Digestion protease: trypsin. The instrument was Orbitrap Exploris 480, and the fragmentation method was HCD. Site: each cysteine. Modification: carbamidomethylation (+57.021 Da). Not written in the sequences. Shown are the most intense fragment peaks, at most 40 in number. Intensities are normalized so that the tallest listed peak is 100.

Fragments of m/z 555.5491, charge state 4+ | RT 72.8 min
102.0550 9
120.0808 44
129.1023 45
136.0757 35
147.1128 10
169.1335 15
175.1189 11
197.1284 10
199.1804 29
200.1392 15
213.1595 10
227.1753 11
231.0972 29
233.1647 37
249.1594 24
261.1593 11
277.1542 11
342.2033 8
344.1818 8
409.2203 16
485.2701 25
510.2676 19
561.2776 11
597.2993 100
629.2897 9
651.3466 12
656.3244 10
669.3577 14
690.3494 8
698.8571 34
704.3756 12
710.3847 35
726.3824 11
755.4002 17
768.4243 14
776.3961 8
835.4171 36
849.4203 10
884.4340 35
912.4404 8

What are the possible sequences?
AKAVDPSVADKANELISTYAR (0.99)

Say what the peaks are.
102.0550 (E immonium), 136.0757 (Y immonium), 175.1189 (y1+), 199.1804 (LI-CO internal), 200.1392 (b2+), 227.1753 (LI internal), 409.2203 (y3+), 485.2701 (b5+), 510.2676 (y4+), 597.2993 (y5+), 651.3466 (b7-H2O+), 669.3577 (b7+), 690.3494 (b14-NH3++), 698.8571 (b14++), 710.3847 (y6+), 726.3824 (y13++), 755.4002 (b15++), 768.4243 (b8+)

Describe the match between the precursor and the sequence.
The calculated value is m/z 555.5471, and the resulting error is +3.6 ppm.